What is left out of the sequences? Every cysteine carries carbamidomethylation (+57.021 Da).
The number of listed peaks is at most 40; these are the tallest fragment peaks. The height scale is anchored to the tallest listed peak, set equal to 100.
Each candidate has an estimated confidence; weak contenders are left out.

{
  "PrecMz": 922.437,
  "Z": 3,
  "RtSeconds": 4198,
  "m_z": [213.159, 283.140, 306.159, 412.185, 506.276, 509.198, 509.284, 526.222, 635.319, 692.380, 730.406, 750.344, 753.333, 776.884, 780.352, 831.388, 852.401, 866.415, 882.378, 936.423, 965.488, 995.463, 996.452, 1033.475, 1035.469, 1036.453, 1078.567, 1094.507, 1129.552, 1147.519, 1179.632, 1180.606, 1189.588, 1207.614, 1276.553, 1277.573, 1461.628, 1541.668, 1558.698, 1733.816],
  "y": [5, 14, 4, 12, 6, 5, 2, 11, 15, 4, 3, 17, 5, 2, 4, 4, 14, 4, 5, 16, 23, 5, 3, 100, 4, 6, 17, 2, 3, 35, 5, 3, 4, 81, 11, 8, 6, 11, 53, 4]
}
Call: VIINDHCLLEPGQENPWDETVMR [very strong, 99%]
Modified residues: only the fixed ones | Calculated monoisotopic mass: 2764.2949 Da | Matched intensity: 84% | Bond coverage: 14 of 22 | Precursor neutral mass: 2764.289 Da | Residues whose order the peaks leave open: V1-I2, I3-C7, G12-Q13, T20-V21, M22-R23
Annotated peaks: b2 (213.16), internal PGQ (283.14), y2 (306.16), internal EPGQ (412.19), y4 (506.28), internal PGQEN (526.22), y5 (635.32), y6 (750.34), b7 (852.40), y7 (936.42), b8 (965.49), y8 (1033.48), b9 (1078.57), y9 (1147.52), b10 (1207.61), y10 (1276.55), y12 (1461.63), y13-NH3 (1541.67), y13 (1558.70)

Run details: Sample organism: Sordaria macrospora. Sample details: strain: R19027 (wild type); genotype: wild type; genome: PRJNA391581; material: mycelium; time: 7 days; medium: BMM liquid medium; method: trypsin digestion, pH 8. Digestion: trypsin.